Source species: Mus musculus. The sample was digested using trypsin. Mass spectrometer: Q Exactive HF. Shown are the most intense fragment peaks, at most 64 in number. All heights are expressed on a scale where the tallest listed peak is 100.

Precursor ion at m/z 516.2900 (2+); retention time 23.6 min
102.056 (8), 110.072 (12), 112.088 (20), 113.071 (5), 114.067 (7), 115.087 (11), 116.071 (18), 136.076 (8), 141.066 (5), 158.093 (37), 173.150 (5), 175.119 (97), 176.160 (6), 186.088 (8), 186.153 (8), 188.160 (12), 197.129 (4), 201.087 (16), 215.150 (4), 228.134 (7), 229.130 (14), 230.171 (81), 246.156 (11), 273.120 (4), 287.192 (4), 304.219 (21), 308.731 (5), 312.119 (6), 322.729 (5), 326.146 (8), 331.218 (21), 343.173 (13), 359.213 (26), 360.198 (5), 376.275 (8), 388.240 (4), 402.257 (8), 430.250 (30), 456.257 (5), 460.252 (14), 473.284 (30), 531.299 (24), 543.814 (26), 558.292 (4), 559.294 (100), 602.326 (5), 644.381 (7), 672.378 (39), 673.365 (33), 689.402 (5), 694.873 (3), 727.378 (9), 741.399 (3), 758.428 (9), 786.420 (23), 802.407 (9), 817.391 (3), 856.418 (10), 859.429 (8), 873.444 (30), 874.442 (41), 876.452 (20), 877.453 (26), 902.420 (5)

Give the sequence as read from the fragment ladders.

Precursor m/z = 516.2900, charge = 2+, neutral mass = 1030.565 Da.

y ladder, read from the C-terminal end, beginning with water plus a proton (19.018):
y1 175.119: +156.101 = R
y2 246.156: +71.037 = A
y3 360.198: +114.042 = N
y4 473.284: +113.086 = L/I
y5 602.326: +129.042 = E
y6 673.365: +71.039 = A
The gap from the last y ion to the whole peptide (MH+) is 358.21, which corresponds to E with the terminal +229.16

b-ion series, N-terminus onward, starting at 1.007 (a proton):
b1 359.213: +358.206 = E with the terminal +229.16
b2 430.250: +71.037 = A
b3 559.294: +129.044 = E
b4 672.378: +113.084 = L/I
b5 786.420: +114.042 = N
Last b -> MH+ - H2O (whole peptide): 227.14 = a gap, perhaps A + R, or L/I + N, or Q + V

For the matched peptide, (+229.16)-EAELNAR, the calculated mass is 1030.561 Da. The ladders do not distinguish L from I.

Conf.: 99%
Ions assigned: immonium E = 102.06 | immonium R-NH3 = 112.09 | y1-NH3 = 158.09 | y1 = 175.12 | internal-NA = 186.09 | internal-AE = 201.09 | internal-LN = 228.13 | y2-NH3 = 229.13 | whole tag = 230.17 | y2 = 246.16 | a1 = 331.22 | y3-NH3 = 343.17 | b1 = 359.21 | y3 = 360.20 | a2 = 402.26 | b2 = 430.25 | y4-NH3 = 456.26 | y4 = 473.28 | a3 = 531.30 | b3 = 559.29 | y5 = 602.33 | a4 = 644.38 | b4 = 672.38 | y6 = 673.37 | a5 = 758.43 | b5 = 786.42